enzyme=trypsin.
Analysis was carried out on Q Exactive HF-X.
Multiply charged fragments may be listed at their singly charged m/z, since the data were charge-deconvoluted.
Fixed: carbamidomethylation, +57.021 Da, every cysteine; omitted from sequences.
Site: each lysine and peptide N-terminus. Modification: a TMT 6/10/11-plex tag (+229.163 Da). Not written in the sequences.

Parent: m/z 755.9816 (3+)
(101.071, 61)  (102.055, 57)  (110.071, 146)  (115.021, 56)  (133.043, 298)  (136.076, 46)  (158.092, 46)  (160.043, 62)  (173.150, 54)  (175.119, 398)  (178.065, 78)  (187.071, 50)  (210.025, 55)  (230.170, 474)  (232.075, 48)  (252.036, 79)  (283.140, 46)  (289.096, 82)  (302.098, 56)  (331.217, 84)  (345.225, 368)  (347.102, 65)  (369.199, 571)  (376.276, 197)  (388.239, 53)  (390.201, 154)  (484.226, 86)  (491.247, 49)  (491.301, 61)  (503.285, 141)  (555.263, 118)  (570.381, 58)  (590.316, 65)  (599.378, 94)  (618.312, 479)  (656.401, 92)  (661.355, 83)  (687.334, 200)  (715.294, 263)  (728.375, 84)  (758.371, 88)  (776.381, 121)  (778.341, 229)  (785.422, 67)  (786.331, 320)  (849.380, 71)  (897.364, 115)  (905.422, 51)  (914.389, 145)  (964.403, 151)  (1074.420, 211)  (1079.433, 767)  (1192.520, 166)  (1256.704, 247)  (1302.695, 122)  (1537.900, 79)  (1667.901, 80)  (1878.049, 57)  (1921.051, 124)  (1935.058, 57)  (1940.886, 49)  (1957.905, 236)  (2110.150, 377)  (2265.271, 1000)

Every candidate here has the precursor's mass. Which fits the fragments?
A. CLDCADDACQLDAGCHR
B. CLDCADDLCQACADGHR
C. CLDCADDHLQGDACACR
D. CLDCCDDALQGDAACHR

Selected: B, CLDCADDLCQACADGHR. Count the b and y ions that match: 9 for A, 16 for B, 8 for C and 7 for D.

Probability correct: 99%
Assigned peaks: {"1079.433": "b7", "369.199": "y3", "618.312": "b3", "230.170": "tag ion", "175.119": "y1", "786.331": "y7", "133.043": "Imm-C(cam)", "715.294": "y6", "778.341": "b4", "1074.420": "y9", "1192.520": "b8", "390.201": "b1", "964.403": "b6", "110.071": "Imm-H", "914.389": "y8", "503.285": "b2", "555.263": "y5", "897.364": "y8-NH3", "484.226": "y4", "289.096": "int CQ", "849.380": "b5", "347.102": "int DCA", "590.316": "a3", "101.071": "Imm-Q", "302.098": "int ADD", "187.071": "int AD", "232.075": "int CA", "158.092": "y1-NH3"}